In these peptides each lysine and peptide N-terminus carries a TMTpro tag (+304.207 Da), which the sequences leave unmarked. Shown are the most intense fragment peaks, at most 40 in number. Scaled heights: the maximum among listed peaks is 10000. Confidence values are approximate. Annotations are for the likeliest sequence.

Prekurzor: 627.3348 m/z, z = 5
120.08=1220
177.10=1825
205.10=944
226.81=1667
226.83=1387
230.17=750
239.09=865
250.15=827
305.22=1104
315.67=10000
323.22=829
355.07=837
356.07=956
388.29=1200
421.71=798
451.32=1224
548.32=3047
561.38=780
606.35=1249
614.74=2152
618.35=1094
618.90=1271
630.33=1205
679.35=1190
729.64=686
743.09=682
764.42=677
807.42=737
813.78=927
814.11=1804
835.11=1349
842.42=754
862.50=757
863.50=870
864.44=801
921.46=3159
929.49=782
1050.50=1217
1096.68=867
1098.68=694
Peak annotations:
630.33: y5
315.67: y5++
842.42: y7 +PD
421.71: y7++
929.49: y13++
764.42: b11+++
835.11: b13+++ +PD
807.42: y11-H2O++
864.44: b9-H2O++
921.46: b10-NH3++
120.08: Imm-F
305.22: tag ion
Interpretation: M[+15.9949]DEFKPEDELKPDPSDRR
ID confidence: low
Observed mass: 3131.638 Da

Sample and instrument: Protease: trypsin. Source instrument: Orbitrap Fusion Lumos.